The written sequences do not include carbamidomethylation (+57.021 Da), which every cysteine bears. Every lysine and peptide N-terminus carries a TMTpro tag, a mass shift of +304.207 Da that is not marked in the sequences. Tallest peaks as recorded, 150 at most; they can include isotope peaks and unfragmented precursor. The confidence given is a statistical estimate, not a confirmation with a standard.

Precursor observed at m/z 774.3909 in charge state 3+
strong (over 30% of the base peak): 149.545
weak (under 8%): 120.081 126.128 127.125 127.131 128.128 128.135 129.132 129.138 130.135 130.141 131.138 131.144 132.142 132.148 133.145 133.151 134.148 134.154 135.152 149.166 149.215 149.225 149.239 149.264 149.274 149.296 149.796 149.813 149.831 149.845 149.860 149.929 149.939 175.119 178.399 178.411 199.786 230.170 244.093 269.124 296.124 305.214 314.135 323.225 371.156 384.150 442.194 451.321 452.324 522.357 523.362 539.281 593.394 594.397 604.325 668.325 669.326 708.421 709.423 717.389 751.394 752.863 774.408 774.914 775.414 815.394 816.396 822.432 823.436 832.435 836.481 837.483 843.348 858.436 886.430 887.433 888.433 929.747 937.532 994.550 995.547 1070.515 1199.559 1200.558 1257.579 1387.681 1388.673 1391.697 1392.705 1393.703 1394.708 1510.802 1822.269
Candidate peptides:
1) SM(ox)EFAPSEGAGTQDAAK [90%]
Calculated mass: 2320.1502 Da
Precursor error: +0.3 ppm
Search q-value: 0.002
Species: Homo sapiens
Measured neutral mass: 2320.151 Da
Ions assigned: 120.081 -> immonium F | 126.128 -> reporter ion | 127.125 -> reporter ion | 127.131 -> reporter ion | 128.128 -> reporter ion | 128.135 -> reporter ion | 129.132 -> reporter ion | 129.138 -> reporter ion | 130.135 -> reporter ion | 130.141 -> reporter ion | 131.138 -> reporter ion | 131.144 -> reporter ion | 132.142 -> reporter ion | 132.148 -> reporter ion | 133.145 -> reporter ion | 133.151 -> reporter ion | 134.148 -> reporter ion | 134.154 -> reporter ion | 135.152 -> reporter ion | 305.214 -> tag ion | 451.321 -> y1 | 452.324 -> y1 M+1 | 522.357 -> y2 | 523.362 -> y2 M+1 | 539.281 -> b2 | 593.394 -> y3 | 594.397 -> y3 M+1 | 604.325 -> b3-CH4SO | 668.325 -> b3 | 669.326 -> b3 M+1 | 708.421 -> y4 | 709.423 -> y4 M+1 | 751.394 -> b4-CH4SO | 815.394 -> b4 | 816.396 -> b4 M+1 | 822.432 -> b5-CH4SO | 823.436 -> b5-CH4SO M+1 | 836.481 -> y5 | 837.483 -> y5 M+1 | 858.436 -> a5 | 886.430 -> b5 | 887.433 -> b5 M+1 | 888.433 -> b5 M+2 | 937.532 -> y6 | 994.550 -> y7 | 995.547 -> y7 M+1 | 1070.515 -> b7 | 1199.559 -> b8 | 1200.558 -> b8 M+1

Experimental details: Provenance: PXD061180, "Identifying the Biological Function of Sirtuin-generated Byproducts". The sample was taken from Homo sapiens. Sample details: strain: HCT116; material: cell lysate; extract: soluble fraction after 48-58 °C heat gradient; multiplexed treatments: water control, O-acetyl-ADP-ribose, ADP-ribose, nicotinamide, NAD, AMP (1 mM each). Proteolysis: trypsin. MS/MS on Orbitrap Fusion Lumos, fragmentation by HCD.